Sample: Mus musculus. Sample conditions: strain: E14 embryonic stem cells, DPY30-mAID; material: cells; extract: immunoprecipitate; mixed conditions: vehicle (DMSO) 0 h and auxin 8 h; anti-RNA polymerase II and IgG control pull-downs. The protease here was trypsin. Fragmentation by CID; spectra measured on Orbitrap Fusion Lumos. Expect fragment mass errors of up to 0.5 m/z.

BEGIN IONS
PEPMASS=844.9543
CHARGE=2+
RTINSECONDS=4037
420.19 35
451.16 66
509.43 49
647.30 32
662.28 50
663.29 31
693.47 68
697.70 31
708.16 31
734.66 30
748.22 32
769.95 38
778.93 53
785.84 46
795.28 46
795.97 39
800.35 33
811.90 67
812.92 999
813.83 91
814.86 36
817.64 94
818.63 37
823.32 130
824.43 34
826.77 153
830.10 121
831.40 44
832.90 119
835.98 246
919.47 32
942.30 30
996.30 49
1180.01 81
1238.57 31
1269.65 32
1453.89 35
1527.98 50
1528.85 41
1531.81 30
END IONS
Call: [+304.2071]-DVQSM[+15.9949]DELK[+304.2071]
Confidence: 90%
Competing matches: none in contention
Modified residues: a TMTpro tag on the N-terminus, oxidation on M5 and a TMTpro tag on K9 | Molecular formula: C59[13C]14H123N13[15N]4O25S | Monoisotopic mass: 1687.8948 Da | Mass error: -0.4 ppm | Backbone bonds with an ion: 4 of 8 | Protein: Transcription elongation factor SPT6 (Supt6h, Q62383) | Organism: Mus musculus | Measured neutral mass: 1687.894 Da | Stretches of unproven order: V2-Q3, S4-D6, E7-L8
Annotation: 451.16 y1 | 693.47 y3 | 1269.65 y8 | 420.19 b1 | 647.30 b3 | 996.30 b6 | 1238.57 b8 | 835.98 prec-H2O²⁺